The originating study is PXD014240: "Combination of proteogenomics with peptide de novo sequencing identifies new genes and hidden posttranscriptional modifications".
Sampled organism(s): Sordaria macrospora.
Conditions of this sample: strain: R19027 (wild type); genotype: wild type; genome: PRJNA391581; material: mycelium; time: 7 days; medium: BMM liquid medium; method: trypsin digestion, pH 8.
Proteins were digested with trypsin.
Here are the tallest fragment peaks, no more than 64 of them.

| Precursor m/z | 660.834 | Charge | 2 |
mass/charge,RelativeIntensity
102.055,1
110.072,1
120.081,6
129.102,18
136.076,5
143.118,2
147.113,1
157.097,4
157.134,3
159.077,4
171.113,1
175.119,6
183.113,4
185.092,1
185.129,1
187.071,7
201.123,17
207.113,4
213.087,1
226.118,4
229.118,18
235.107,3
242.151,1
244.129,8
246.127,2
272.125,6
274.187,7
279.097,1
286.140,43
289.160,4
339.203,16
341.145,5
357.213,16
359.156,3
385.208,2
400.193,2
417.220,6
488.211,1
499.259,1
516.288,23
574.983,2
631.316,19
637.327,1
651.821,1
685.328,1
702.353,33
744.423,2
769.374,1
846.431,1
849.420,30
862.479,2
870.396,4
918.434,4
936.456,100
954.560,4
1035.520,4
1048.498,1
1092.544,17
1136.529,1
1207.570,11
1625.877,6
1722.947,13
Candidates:
  IN[Deamidated]GVSFADVQNR (99%)
Modifications: deamidation on N2
Protein's organism: Sordaria macrospora
Residues whose order the peaks leave open: none
Ions assigned: 936.456 y8, 286.140 b3, 702.353 y6, 849.420 y7, 516.288 y4, 631.316 y5, 229.118 b2, 129.102 GV-28 internal, 1092.544 y10, 201.123 a2, 357.213 a4, 1207.570 y11, 244.129 GVS internal, 187.071 AD internal, 417.220 y3, 272.125 N[Deamidated]GV internal, 175.119 y1, 120.081 F immonium, 918.434 y8-18, 159.077 AD-28 internal, 207.113 SF-28 internal, 289.160 y2, 1035.520 y9, 226.118 GVS-18 internal, 157.097 GV internal, 235.107 SF internal, 359.156 N[Deamidated]GVS internal, 385.208 b4, 400.193 y3-17, 499.259 y4-17, 651.821 prec-18(2+), 685.328 y6-17